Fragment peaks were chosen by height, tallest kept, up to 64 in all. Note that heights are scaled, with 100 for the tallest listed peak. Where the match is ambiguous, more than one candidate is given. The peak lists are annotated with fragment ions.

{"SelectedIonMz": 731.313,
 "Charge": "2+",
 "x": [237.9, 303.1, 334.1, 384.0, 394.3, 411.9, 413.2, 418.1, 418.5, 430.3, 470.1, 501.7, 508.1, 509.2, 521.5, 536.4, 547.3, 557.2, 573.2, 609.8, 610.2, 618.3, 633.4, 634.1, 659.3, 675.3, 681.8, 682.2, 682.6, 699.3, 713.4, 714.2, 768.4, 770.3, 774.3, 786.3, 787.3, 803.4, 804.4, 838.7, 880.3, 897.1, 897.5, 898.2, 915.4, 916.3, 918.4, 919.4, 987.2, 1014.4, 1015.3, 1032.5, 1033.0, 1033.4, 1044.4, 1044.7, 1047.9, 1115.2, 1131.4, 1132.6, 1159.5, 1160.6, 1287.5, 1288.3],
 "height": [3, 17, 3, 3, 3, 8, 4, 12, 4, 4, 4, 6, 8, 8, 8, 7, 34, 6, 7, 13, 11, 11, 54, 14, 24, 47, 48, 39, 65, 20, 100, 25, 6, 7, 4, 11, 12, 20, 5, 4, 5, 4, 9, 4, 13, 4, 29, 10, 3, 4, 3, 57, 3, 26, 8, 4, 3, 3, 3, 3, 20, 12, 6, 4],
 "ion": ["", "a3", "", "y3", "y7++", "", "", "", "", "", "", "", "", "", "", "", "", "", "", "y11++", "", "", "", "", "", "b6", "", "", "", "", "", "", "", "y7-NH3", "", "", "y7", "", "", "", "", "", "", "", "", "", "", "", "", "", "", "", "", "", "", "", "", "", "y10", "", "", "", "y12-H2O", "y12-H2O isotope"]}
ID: RSSQSENSDSEVH 0.45; else something unlisted 0.55
Observed mass: 1460.611 Da

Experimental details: The sample is from Saccharomyces cerevisiae. Conditions of this sample: material: Rad3-protein A immunoprecipitate (TFIIH) from whole-cell extract; medium: CSM minus leucine; extract: IgG pull-down, TEV elution, trypsin digest. Peptides were produced with trypsin as the protease. What were the spectra measured on? Orbitrap Eclipse. Fragments were measured at unit resolution, so match them within 0.5 m/z.